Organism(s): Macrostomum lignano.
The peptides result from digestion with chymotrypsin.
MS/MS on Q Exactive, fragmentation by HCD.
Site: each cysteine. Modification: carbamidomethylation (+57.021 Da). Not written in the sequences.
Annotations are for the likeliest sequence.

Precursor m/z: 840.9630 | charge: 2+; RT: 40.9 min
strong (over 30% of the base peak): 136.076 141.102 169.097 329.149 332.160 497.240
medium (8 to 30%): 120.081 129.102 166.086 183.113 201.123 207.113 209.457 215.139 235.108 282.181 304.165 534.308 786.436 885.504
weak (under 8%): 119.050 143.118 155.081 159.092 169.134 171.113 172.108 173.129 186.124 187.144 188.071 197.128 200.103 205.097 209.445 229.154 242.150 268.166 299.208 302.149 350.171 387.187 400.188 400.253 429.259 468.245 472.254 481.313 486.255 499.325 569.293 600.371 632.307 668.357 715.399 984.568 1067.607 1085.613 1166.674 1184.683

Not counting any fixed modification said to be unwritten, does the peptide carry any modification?
No, nothing to report.

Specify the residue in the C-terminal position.
Phenylalanine, symbol F.

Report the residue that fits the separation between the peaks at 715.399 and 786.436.
The difference is 71.037, which corresponds to alanine (A), residue mass 71.037.

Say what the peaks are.
y1 +F 166.086
y2 +Y 329.149
y3 +A 400.188
y4 +P 497.240
b2 +LG 171.113
b3 +K 299.208
b4 +T 400.253
b5 +V 499.325
b6 +T 600.371
b7 +D 715.399
b8 +A 786.436
b9 +V 885.504
b10 +V 984.568
b11 +T 1085.613
b12 +V 1184.683
b3-NH3 282.181
b5-H2O 481.313
b11-H2O 1067.607
b11-H2O++ 534.308
b12-H2O 1166.674
a2 143.118
internal PA-CO 141.102
internal PA 169.097
internal VP-CO 169.134
internal TV-CO 173.129
internal TV-H2O 183.113
internal GK 186.124
internal VP 197.128
internal TV 201.123
internal AY-CO 207.113
internal AY 235.108
internal VPA 268.166
internal PAY 332.160
internal VTDA 387.187
imm. F 120.081
imm. Y 136.076

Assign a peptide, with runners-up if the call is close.
LGKTVTDAVVTVPAYF
Conf.: 99%

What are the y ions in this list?
y1, y2, y3 and y4.

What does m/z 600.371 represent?
m/z 600.371 represents b6, namely the first 6 residues (LGKTVT), charge 1+.

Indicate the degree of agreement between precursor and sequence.
Calculated m/z 840.9640 implies an error of -1.2 ppm.